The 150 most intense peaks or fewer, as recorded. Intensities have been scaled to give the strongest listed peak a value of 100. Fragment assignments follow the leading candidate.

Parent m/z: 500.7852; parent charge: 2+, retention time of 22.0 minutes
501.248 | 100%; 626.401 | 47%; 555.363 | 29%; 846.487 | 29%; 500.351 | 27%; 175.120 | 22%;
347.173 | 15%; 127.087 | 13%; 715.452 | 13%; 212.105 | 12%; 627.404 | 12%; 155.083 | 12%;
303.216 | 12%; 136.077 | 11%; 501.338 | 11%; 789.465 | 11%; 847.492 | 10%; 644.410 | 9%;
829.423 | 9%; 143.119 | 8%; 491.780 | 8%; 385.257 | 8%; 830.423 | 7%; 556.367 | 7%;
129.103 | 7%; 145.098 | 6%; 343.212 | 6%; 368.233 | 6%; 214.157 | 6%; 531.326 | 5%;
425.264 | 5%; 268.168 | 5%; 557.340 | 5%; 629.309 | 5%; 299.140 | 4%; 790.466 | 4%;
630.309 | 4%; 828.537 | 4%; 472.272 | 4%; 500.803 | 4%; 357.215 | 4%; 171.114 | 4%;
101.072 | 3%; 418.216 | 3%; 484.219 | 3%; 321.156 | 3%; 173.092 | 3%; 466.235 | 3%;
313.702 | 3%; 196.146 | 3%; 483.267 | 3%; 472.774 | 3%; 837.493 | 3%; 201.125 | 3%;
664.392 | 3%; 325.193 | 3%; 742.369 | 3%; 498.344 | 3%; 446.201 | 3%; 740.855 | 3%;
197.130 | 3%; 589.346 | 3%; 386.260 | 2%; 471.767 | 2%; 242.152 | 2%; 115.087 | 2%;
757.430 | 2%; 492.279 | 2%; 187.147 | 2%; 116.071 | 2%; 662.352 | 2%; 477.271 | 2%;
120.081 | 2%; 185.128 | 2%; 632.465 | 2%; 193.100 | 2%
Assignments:
y1 +R 175.120
y3 +PI 385.257
y4 +I 498.344
y5 +G 555.363
y6 +A 626.401
y6++ 313.702
y7 +Y 789.465
y8 +G 846.487
y9++ +P 472.272
b2 +GP 155.083
b3 +G 212.105
b5 +YA 446.201
y3-NH3 368.233
a2 127.087
parent-H2O++ 491.780
internal GI-CO 143.119
internal GI 171.114
internal AGI 242.152
internal GIP 268.168
imm. Y 136.077
y3 13C 386.260
y9++ 13C 472.774
parent-H2O++ 13C 492.279
y5 13C 556.367
y6 13C 627.404
y7 13C 790.466
y8 13C 847.492
Candidate: GPGYAGIPIR - confident
Chemical formula: C46H73N13O12
Calculated monoisotopic mass: 999.5502 Da
Precursor mass error: +5.7 ppm
Intensity explained: 45%
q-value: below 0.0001
Protein match: Multifunctional fusion protein (nuoD, A0A4P6I389)
Protein positions: 183-192
Measured neutral mass: 999.556 Da
Stretches of unproven order: P8-I9

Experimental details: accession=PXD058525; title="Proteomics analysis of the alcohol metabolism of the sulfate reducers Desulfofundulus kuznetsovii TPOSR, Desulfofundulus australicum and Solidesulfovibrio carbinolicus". Experimental condition: material: cells; genotype: wild type; treatment: electron donor: ethanol; dose: 20 mM; medium: sulfate basal medium with cobalt and vitamin B12; time: mid-exponential phase. The proteins had been digested by trypsin. Spectra were acquired by HCD fragmentation; the instrument was Orbitrap Exploris 480.